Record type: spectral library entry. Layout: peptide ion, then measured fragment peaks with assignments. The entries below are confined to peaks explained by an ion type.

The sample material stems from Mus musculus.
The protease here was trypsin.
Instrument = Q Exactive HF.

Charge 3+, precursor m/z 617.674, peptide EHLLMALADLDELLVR
102.055 33 a1
175.119 46 y1
274.188 54 y2
387.271 36 y3
629.396 51 y5
695.355 100 b6
744.420 77 y6
808.441 38 b7
972.545 33 y8
1043.579 34 y9
How sure: 0.99